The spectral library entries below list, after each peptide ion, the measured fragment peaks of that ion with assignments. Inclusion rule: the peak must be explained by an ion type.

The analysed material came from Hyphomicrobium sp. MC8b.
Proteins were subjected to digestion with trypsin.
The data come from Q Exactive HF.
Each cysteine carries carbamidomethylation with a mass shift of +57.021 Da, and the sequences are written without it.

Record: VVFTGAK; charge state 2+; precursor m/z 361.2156
72.081; 9999 immonium V
84.081; 577 immonium K-NH3
120.081; 1239 immonium F
129.065; 130 internal-GA
129.102; 1434 y1-H2O
130.086; 843 y1-NH3
147.112; 1459 y1
159.076; 377 internal-TG
171.149; 4128 a2
199.144; 615 b2
218.149; 570 y2
221.128; 348 internal-FT-CO
230.114; 106 internal-TGA
231.113; 426 internal-FT-H2O
249.123; 201 internal-FT
275.171; 1482 y3
288.134; 1006 internal-FTG-H2O
306.144; 539 internal-FTG
376.219; 1117 y4
377.178; 164 internal-FTGA
505.271; 146 y5-H2O
523.288; 1584 y5
622.354; 174 y6
Chance of being right: 99%